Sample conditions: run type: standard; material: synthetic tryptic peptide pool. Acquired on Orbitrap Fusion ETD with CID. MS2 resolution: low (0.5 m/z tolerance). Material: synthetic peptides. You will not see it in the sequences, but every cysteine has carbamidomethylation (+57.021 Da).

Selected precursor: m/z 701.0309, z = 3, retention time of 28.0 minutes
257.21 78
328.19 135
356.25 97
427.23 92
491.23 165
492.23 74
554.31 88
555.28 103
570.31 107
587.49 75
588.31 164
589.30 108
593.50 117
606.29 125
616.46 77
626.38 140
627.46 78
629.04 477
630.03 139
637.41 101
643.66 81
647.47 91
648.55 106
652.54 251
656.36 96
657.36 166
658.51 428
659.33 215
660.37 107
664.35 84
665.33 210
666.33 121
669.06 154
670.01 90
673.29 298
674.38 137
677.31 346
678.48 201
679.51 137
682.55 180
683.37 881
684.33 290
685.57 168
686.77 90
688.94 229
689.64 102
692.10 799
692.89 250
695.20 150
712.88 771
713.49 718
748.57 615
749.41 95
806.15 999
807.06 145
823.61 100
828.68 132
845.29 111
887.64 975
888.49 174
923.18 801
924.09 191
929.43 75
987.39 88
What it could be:
#1 QQAYDAPAPSRGSVQVALSR - 0.99
Modified residues: none | Matched intensity: 51% | Stretches of unproven order: P9-R11, G12-S13, Q15-V16, A17-R20
Ions assigned:
y16 2+	806.15
y17 2+	887.64
y18 2+	923.18
y14 2+	712.88
y15 2+	748.57
y12 2+	629.04
y19 3+	658.51
b6	677.31
y6	673.29
b13 2+	665.33
b6 iso1	678.48
b4	491.23
b5-H2O	588.31
precursor-H2O 3+	695.20
y6 iso1	674.38
b3	328.19
b16 2+	828.68
b5	606.29
b11 2+	593.50
b8	845.29
y19 2+	987.39
y13 2+	664.35
b2	257.21
b4 iso1	492.23